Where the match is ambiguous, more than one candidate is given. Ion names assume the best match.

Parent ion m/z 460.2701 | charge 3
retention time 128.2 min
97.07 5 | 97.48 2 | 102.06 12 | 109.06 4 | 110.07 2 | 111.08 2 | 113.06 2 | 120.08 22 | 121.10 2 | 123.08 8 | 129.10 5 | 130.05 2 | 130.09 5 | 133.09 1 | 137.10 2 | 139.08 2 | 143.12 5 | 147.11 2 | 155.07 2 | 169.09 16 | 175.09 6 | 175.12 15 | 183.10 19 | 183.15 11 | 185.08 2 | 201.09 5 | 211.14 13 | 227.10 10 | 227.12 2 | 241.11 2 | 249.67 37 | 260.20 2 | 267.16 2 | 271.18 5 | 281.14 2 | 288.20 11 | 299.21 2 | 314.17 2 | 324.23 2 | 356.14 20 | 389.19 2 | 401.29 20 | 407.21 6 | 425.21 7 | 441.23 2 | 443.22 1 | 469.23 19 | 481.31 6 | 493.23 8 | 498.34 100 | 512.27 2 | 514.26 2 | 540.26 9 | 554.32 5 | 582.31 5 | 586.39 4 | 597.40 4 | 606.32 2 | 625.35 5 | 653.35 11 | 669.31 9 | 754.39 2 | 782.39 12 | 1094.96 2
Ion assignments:
175.12  y1 +R
288.20  y2 +I
401.29  y3 +L
498.34  y4 +P
249.67  y4(2+)
597.40  y5 +V
299.21  y5(2+)
211.14  b2 +LP
469.23  b4 +EE
582.31  b5 +L
653.35  b6 +A
782.39  b7 +E
271.18  y2-NH3
481.31  y4-NH3
183.15  a2
441.23  a4
554.32  a5
625.35  a6
201.09  AE internal
227.10  PE internal
314.17  ELA internal
324.23  PLI internal
356.14  PEE internal
540.26  PEELA internal
669.31  PEELAE internal
102.06  imm E
Call: LPEELAEVPLIR (very high, 99%)
Mods: none | Precursor mass error: +1.2 ppm | Share of listed intensity explained: 68% | From protein: DISP complex protein LRCH3 (Lrch3, Q8BVU0) | Position in protein: 211-222 | Protein's organism: Mus musculus | Observed mass: 1377.788 Da | Order not fixed by the main ion series: L1-P2

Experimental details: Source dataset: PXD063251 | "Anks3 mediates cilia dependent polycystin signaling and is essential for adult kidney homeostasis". The sample analysed here came from Mus musculus. Experimental condition: strain: Pkd1 flox/flox; Pax8rtTA; TetOCre; material: primary kidney cell culture; extract: anti-Anks3 immunoprecipitate, 75 kDa gel band. For digestion, trypsin was used. MS/MS acquired on Q Exactive Plus.